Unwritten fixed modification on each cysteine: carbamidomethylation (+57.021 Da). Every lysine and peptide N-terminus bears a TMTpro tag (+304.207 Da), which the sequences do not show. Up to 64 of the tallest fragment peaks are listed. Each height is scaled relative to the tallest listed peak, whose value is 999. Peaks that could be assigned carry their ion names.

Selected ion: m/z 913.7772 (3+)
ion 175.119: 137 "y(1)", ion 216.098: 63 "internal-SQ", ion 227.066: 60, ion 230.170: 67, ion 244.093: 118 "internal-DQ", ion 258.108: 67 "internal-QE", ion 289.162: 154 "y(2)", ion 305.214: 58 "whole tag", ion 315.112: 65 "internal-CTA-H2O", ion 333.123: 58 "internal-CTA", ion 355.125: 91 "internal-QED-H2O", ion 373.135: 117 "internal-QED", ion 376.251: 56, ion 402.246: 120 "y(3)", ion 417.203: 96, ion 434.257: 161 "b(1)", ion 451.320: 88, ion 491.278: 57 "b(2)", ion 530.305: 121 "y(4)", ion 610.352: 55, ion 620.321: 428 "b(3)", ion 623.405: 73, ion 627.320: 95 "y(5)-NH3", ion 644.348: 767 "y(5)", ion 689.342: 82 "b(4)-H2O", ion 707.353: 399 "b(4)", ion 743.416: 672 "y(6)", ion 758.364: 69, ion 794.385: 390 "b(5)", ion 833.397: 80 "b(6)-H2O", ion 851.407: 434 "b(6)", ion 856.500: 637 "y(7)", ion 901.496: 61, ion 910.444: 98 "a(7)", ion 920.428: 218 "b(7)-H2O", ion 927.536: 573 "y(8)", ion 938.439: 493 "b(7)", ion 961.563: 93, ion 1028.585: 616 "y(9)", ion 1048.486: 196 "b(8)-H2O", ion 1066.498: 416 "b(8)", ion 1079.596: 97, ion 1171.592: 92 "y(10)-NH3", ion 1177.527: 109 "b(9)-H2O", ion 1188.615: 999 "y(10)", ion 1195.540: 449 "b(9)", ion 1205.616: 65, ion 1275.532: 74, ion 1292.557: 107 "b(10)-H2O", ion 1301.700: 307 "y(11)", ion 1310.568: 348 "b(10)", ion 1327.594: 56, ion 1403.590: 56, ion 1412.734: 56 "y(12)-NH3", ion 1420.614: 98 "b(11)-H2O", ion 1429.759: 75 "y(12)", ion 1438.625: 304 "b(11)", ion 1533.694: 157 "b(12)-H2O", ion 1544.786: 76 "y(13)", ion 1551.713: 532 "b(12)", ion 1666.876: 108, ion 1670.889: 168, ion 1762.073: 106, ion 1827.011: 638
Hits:
* EGESSGSQEDQLCTALVNQLNR - confident
PTMs: only the fixed ones
Precursor mass error: -0.2 ppm
Bonds covered: 21 of 21
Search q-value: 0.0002
From protein: E3 ubiquitin-protein ligase UBR4 (Ubr4, Q2TL32)
Species: Rattus norvegicus
Observed mass: 2738.310 Da

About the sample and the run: The sample was obtained from Rattus norvegicus. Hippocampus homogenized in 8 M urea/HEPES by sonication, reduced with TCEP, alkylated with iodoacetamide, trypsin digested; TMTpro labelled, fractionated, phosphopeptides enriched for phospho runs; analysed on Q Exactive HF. The sample: material: hippocampus; time: young adult (8 weeks old at start); tmt mix: ethanol gavage and water gavage rats; fraction: 13. The protease here was trypsin. The instrument used was Q Exactive HF.